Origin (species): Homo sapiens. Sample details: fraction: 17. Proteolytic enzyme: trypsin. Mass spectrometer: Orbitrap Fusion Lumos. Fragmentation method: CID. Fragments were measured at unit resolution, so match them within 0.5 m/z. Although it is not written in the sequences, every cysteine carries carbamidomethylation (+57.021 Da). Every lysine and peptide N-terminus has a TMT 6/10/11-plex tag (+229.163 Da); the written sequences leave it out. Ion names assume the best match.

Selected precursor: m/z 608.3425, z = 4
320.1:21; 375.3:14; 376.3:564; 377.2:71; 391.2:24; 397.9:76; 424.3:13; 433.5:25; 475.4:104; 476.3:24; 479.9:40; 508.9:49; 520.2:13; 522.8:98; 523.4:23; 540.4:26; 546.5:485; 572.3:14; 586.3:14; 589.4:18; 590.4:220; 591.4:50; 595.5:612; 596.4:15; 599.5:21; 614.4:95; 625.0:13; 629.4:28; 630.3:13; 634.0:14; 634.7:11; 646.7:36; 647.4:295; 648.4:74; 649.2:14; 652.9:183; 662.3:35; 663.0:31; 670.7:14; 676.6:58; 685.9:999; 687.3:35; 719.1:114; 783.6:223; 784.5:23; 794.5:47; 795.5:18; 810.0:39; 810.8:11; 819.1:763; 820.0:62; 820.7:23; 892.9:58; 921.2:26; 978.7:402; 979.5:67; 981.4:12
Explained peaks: 376.3 = y1+, 377.2 = y1+ isotope, 397.9 = y5++, 475.4 = y2+, 476.3 = y2+ isotope, 508.9 = b5++, 590.4 = y3+, 591.4 = y3+ isotope, 629.4 = y4-H2O+, 630.3 = y4-H2O+ isotope, 647.4 = y4+, 648.4 = y4+ isotope, 662.3 = b8++, 719.1 = b9++, 783.6 = b10++, 794.5 = y5+, 795.5 = y5+ isotope, 810.0 = b11-H2O++, 819.1 = b11++, 921.2 = b13++, 978.7 = b14++
Ranked matches: {"DKNSIYSGLEAFGDVK": "very high"}
Modified residues: only the fixed ones | Precursor error: -0.1 ppm | Intensity explained: 50% | Cleavages seen: 9 of 15 | Neutral mass: 2429.341 Da | Residues whose order the peaks leave open: D1-I5, Y6-G8